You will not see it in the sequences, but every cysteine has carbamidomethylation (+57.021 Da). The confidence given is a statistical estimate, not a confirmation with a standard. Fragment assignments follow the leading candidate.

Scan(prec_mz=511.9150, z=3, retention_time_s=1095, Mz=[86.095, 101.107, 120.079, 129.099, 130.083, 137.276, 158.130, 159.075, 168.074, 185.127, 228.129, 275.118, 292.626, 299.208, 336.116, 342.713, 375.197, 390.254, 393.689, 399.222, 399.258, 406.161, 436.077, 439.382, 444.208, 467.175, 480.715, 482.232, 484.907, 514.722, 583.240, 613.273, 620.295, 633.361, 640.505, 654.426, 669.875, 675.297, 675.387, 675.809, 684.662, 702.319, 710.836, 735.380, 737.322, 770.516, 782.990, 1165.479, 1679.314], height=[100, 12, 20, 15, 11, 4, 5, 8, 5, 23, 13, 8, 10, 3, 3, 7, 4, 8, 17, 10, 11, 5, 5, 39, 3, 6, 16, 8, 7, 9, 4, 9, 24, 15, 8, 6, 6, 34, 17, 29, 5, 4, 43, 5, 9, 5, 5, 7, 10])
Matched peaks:
482.232,y(4)
613.273,y(5) +M
444.208,y(7)(2+) +HH
1165.479,y(9) +YD
583.240,y(9)(2+)
675.297,y(11)(2+) +AL
710.836,y(12)(2+) +A
185.127,b(2) +LA
129.099,y(1)-H2O
130.083,y(1)-NH3
702.319,y(12)-NH3(2+)
406.161,int(HHM)
467.175,int(MGMF)
86.095,imm L/I
101.107,imm K
120.079,imm F
Ranking:
1) LAALYDHHMGMFK	good, 90%
Mods: none; Elemental formula: C70H104N18O17S2; Theoretical neutral mass: 1532.7268 Da; Precursor mass error: -2.4 ppm; Bond coverage: 6 of 12; Protein match: Cilia and flagella associated protein 276 (CFAP276, F6WJY6); Species: Equus caballus; Measured neutral mass: 1532.723 Da; Stretches of unproven order: A3-L4, Y5-D6, G10-K13

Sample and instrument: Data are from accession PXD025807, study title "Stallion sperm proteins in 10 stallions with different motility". Organism(s): Equus caballus. Sample conditions: material: spermatozoa; method: reversed-phase UHPLC, positive ESI, Q-TOF, auto MS/MS, label-free. The digest was prepared with trypsin. Fragmentation by CID.